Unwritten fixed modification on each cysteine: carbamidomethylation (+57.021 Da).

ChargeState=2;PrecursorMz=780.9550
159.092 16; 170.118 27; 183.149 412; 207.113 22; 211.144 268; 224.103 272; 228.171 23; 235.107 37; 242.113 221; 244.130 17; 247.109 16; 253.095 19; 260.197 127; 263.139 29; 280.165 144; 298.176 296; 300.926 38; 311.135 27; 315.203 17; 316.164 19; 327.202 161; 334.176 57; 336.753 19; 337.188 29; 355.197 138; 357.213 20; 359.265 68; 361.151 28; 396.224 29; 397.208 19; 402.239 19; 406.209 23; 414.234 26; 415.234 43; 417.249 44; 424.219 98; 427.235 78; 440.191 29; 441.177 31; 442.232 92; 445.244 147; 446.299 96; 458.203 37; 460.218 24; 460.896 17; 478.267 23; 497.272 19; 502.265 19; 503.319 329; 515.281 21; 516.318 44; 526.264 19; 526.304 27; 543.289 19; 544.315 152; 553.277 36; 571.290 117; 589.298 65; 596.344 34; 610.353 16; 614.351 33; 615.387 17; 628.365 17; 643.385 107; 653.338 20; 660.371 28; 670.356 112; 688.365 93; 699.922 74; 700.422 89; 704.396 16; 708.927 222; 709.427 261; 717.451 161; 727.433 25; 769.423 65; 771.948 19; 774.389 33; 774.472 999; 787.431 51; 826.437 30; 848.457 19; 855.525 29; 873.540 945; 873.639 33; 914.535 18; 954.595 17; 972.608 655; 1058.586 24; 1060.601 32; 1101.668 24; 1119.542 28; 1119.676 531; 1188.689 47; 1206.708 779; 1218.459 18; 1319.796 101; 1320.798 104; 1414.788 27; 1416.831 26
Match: GSPLSFVVGK(+86.04)GSVIK [0.90]
PTMs: hydroxyisobutyrylation on K10
Mass error: +2.0 ppm
Intensity explained: 87%
Backbone bonds with an ion: 13 of 14
Neutral mass: 1559.895 Da
Peak annotations:
* 260.20 = y2
* 359.27 = y3
* 446.30 = y4
* 503.32 = y5
* 717.45 = y6
* 774.47 = y7
* 873.54 = y8
* 972.61 = y9
* 1119.68 = y10
* 1206.71 = y11
* 1319.80 = y12
* 708.93 = y13(2+)
* 242.11 = b3
* 355.20 = b4
* 442.23 = b5
* 589.30 = b6
* 688.37 = b7
* 787.43 = b8
* 1058.59 = b10
* 1414.79 = b14
* 700.42 = y6-17
* 855.53 = y8-18
* 954.60 = y9-18
* 1101.67 = y10-18
* 1188.69 = y11-18
* 699.92 = y13-18(2+)
* 224.10 = b3-18
* 337.19 = b4-18
* 424.22 = b5-18
* 571.29 = b6-18
* 670.36 = b7-18
* 769.42 = b8-18
* 327.20 = a4
* 414.23 = a5
* 660.37 = a7
* 771.95 = prec-18(2+)
* 183.15 = internal PL-28
* 207.11 = internal SF-28
* 211.14 = internal PL
* 235.11 = internal SF
* 244.13 = internal GSV
* 280.17 = internal SPL-18
* 298.18 = internal SPL
* 316.16 = internal SFV-18
* 334.18 = internal SFV
* 357.21 = internal GSVI
* 445.24 = internal PLSF
* 544.32 = internal PLSFV
* 643.39 = internal PLSFVV
* 709.43 = y13(2+) 13C
* 1320.80 = y12 13C

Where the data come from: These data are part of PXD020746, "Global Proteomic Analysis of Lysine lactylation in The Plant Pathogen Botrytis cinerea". Sample conditions: organism: Botrytis cinerea; strain: B05.10; material: mycelium; genotype: wild type; medium: YEPD; extract: anti-lactyllysine enriched tryptic peptides. Protease for the digest: trypsin. Run on Q Exactive HF, fragmented with HCD.